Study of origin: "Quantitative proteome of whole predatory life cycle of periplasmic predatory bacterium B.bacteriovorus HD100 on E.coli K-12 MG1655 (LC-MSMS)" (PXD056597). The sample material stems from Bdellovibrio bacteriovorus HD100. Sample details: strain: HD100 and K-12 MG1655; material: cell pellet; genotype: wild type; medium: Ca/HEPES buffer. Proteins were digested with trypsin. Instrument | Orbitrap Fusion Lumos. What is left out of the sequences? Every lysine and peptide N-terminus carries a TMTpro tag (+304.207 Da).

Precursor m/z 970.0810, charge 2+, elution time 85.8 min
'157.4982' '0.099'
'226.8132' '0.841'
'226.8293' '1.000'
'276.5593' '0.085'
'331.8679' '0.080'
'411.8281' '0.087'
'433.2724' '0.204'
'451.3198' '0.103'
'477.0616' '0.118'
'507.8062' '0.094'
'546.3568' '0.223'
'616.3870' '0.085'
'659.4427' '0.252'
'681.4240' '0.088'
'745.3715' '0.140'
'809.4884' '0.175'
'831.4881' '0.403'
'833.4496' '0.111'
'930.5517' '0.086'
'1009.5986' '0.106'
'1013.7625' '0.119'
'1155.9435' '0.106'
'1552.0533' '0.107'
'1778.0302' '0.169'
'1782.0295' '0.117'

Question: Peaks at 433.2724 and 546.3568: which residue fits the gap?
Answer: The separation is 113.0844, consistent with leucine or isoleucine (L/I) at residue mass 113.0841.

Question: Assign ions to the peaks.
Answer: 433.2724 b2+ | 451.3198 y1+ | 546.3568 b3+ | 659.4427 b4+ | 681.4240 y3+ | 809.4884 y5+ | 831.4881 b6+ | 930.5517 b7+ | 1009.5986 y7+

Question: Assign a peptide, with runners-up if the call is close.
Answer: GALLGDVSLGAVMK
Confidence: near certain, 99%